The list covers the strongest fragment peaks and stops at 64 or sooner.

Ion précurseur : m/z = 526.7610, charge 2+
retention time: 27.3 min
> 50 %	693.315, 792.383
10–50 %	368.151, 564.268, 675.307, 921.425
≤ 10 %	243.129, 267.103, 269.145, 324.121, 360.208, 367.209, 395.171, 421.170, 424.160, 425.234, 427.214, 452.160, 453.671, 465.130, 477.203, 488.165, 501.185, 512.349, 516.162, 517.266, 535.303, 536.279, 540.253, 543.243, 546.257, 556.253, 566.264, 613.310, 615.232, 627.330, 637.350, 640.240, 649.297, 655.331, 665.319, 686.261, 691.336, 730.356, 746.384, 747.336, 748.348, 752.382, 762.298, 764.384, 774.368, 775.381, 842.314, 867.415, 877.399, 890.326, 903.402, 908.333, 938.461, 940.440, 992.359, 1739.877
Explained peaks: y3 at 360.21 | b2 at 267.10 | b3 at 368.15 | b5 at 564.27 | b6 at 693.32 | b7 at 792.38 | b8 at 921.43 | y2-18 at 243.13 | b5-18 at 546.26 | b6-18 at 675.31 | b7-18 at 774.37 | b8-18 at 903.40 | a5 at 536.28 | a6 at 665.32 | a7 at 764.38 | int(PVEV) at 425.23 | int(ETPV) at 427.21 | b7-18 13C at 775.38
Suggested sequence: HETPVEVEL
Certainty: almost certain
Modified residues: none | Chemical formula: C46H73N11O17 | Monoisotopic mass: 1051.5186 Da | Cleavages seen: 6 of 8 | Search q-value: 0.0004 | Precursor neutral mass: 1051.507 Da

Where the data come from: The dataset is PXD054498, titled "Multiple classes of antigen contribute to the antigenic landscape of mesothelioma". organism=Homo sapiens. Experimental condition: material: pleural effusion cells; clinical group: epithelioid malignant pleural mesothelioma; extract: HLA class I peptides (W6/32 immunoprecipitation). Digestion enzyme: none used. The instrument used was Bruker Daltonics timsTOF series.